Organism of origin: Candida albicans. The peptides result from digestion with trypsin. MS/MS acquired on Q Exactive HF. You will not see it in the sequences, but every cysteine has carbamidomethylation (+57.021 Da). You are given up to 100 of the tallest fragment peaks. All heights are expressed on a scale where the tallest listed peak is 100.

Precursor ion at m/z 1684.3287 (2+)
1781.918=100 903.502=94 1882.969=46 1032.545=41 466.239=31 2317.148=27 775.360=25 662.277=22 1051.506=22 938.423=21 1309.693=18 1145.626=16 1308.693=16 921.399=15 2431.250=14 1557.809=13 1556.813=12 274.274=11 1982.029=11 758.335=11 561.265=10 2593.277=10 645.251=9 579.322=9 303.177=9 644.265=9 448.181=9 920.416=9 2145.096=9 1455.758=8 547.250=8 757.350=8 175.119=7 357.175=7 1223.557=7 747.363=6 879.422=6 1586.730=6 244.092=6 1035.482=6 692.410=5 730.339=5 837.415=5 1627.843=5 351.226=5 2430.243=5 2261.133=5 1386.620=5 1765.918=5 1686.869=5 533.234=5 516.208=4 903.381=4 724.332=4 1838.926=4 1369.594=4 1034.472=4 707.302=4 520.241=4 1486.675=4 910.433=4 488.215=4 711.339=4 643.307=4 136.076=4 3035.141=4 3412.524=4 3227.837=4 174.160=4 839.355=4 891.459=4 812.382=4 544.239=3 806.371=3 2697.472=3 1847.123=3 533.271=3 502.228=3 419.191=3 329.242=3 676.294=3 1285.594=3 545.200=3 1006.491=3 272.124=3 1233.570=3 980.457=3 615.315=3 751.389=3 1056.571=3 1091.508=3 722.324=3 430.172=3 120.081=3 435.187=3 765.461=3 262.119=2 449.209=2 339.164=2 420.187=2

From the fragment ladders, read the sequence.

For precursor m/z 1684.3287 and charge 2+: neutral mass 3366.643 Da.

The y ladder begins at 19.018 (water plus a proton) and is read from the C-terminus:
y1 175.119: +156.101 = R
y2 303.177: +128.058 = Q
y3 466.239: +163.062 = Y
y4 579.322: +113.083 = L/I
y5 692.410: +113.088 = L/I
y7 903.502: +211.092 = a gap that fits N + P (order open)
y8 1032.545: +129.043 = E
y9 1145.626: +113.081 = L/I
y10 1308.693: +163.067 = Y
y11 1455.758: +147.065 = F
y12 1556.813: +101.055 = T
y13 1627.843: +71.030 = A
y15 1781.918: +154.075 = a gap that fits G + P (order open)
y16 1882.969: +101.051 = T
y17 1982.029: +99.060 = V
y18 2145.096: +163.067 = Y
y20 2317.148: +172.052 = a gap that fits D + G (order open)
y21 2430.243: +113.095 = L/I
End of the y ladder to MH+: 937.41 = a stretch of undetermined residues

In the b series, reading runs from the N-terminus and begins at a proton (1.007):
b 272.124: +271.117 = a gap that fits D + R (order open)
b 419.191: +147.067 = F
b 533.234: +114.043 = N
b 662.277: +129.043 = E
b 775.360: +113.083 = L/I
b 938.423: +163.063 = Y
b 1051.506: +113.083 = L/I
b 1223.557: +172.051 = a gap that fits D + G (order open)
b 1386.620: +163.063 = Y
b 1586.730: +200.110 = a gap that fits L/I + S, or T + V (order open)

These steps get as far as <271.117>FNELYL<172.051>YVT<154.075>ATFYLE<211.092>LLYQR, leaving the gaps open. Each L may be isoleucine.

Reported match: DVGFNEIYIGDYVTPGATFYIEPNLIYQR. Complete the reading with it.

271.117: DVG, 271.117 by calculation
172.051: GD, 172.048 by calculation
154.075: PG, 154.074 by calculation
211.092: PN, 211.096 by calculation
Its calculated mass is 3366.645 Da, and the precursor gives 3366.643.

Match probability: 99%
Assignments:
1781.918 y(15)
903.502 y(7)
1882.969 y(16)
1032.545 y(8)
466.239 y(3)
2317.148 y(20)
775.360 b(7)
662.277 b(6)
1051.506 b(9)
938.423 b(8)
1309.693 y(10) iso1
1145.626 y(9)
1308.693 y(10)
921.399 b(8)-NH3
2431.250 y(21) iso1
1557.809 y(12) iso1
1556.813 y(12)
1982.029 y(17)
758.335 b(7)-NH3
2593.277 y(22)
645.251 b(6)-NH3
579.322 y(4)
303.177 y(2)
644.265 b(6)-H2O
448.181 GFNE internal
920.416 b(8)-H2O
2145.096 y(18)
1455.758 y(11)
757.350 b(7)-H2O
175.119 y(1)
357.175 NEI internal
1223.557 b(11)
747.363 a(7)
1586.730 b(14)
244.092 NE internal
692.410 y(5)
1627.843 y(13)
2430.243 y(21)
1386.620 b(12)
533.234 b(5)
516.208 b(5)-NH3
1369.594 b(12)-NH3
1034.472 b(9)-NH3
520.241 NEIY internal
910.433 a(8)
136.076 Imm-Y
891.459 y(15) 2+
419.191 b(4)
272.124 b(3)
1091.508 b(10)-NH3
120.081 Imm-F
435.187 GDYV internal
262.119 FN internal
449.209 y(3)-NH3
339.164 NEI-H2O internal